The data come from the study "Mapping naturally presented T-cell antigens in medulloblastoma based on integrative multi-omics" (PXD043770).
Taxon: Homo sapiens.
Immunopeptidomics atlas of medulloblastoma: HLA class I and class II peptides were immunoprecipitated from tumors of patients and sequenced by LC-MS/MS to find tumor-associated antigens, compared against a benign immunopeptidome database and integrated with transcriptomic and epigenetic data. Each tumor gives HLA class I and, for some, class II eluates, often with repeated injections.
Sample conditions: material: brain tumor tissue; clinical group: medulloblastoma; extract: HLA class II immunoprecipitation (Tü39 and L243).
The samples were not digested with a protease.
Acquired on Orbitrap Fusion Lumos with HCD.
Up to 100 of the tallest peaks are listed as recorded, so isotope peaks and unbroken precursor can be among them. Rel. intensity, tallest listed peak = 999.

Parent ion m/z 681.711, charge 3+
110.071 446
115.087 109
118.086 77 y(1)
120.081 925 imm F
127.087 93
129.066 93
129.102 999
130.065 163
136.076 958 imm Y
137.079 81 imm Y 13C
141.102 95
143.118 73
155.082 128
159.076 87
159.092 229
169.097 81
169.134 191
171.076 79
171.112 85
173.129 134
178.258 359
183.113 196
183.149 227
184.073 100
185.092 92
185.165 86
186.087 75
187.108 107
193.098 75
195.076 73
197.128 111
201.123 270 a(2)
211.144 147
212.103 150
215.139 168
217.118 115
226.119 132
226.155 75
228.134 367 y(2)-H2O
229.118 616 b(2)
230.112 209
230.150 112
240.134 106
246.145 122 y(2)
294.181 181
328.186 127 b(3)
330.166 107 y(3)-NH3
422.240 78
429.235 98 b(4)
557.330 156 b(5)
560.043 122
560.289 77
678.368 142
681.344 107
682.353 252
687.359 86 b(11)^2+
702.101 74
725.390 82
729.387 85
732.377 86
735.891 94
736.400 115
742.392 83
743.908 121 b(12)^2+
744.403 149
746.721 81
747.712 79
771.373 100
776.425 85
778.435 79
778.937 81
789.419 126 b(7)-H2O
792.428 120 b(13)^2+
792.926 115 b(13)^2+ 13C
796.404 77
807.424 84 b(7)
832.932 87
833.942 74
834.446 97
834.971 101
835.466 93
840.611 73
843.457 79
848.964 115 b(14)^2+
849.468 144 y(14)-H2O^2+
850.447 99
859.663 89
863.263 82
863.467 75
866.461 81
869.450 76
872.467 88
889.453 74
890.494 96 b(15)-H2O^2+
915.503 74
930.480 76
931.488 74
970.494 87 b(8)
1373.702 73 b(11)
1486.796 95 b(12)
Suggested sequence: IDVTKSYYQKFLPLTQV (99%)
Modified residues: none; Molecular formula: C97H151N21O27; Theoretical neutral mass: 2042.1088 Da; Share of listed intensity explained: 35%; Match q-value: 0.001; Taxon: Homo sapiens; Precursor neutral mass: 2042.111 Da; Order taken from the database: I1-D2, S6-Y7, Q9-F11